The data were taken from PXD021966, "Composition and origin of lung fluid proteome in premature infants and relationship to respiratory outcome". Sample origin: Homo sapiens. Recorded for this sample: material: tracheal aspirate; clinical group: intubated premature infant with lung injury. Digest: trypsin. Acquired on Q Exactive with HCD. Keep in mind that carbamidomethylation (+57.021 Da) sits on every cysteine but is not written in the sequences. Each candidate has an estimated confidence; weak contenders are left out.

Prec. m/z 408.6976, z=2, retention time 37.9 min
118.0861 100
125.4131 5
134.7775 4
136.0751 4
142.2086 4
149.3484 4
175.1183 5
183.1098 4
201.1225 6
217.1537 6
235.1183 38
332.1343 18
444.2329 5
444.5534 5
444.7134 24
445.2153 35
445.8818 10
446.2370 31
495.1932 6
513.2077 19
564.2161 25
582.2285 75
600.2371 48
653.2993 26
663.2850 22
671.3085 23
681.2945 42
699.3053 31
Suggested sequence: HPDYSVV (0.95)
Mods: none
Formula: C37H53N9O12
Calculated mass: 815.3814 Da
Mass error: -0.9 ppm
Matched intensity: 66%
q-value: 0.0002
From protein: Albumin (ALB, P02768)
Organism: Homo sapiens
Measured neutral mass: 815.381 Da
Specificity: one end was not made by the enzyme
Peak annotations: 118.0861 (y1), 136.0751 (Y immonium), 217.1537 (y2), 235.1183 (b2), 332.1343 (b3-H2O), 495.1932 (b4-H2O), 513.2077 (b4), 582.2285 (b5-H2O), 600.2371 (b5), 671.3085 (a6), 681.2945 (b6-H2O), 699.3053 (b6)